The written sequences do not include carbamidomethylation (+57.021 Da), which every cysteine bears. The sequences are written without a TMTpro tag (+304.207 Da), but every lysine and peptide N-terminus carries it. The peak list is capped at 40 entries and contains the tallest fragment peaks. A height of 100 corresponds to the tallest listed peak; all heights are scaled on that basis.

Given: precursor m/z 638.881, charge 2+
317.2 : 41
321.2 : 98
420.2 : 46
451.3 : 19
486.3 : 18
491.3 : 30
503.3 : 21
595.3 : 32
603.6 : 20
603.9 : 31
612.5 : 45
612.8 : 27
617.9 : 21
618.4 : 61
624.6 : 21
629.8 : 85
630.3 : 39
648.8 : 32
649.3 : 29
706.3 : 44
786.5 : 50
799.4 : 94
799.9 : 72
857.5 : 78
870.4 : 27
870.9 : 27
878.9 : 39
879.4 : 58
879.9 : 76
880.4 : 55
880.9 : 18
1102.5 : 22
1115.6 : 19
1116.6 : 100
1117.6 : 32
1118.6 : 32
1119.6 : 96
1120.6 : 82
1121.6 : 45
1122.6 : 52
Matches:
1) DALLNTGLR, probability 99%
Modifications: only the fixed ones | Monoisotopic mass: 1275.7471 Da | Share of listed intensity explained: 17% | From protein: asparagine synthase (glutamine-hydrolyzing) (KY5_0589c, A0A291Q285) | Position in protein: 419-427 | Neutral mass: 1275.747 Da | Stretches of unproven order: L3-L8
Peak annotations:
786.5: y7
857.5: y8
420.2: b1
491.3: b2
1102.5: b8
629.8: p-H2O^2+

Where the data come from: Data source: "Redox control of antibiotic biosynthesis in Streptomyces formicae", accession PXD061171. The sample was taken from Streptomyces formicae. The sample: material: whole-cell biomass; medium: SFM agar; time: 5 days growth. Protein cleavage by trypsin. Which instrument and fragmentation? Orbitrap Eclipse and CID. The fragment scans are low resolution (about ±0.5 m/z).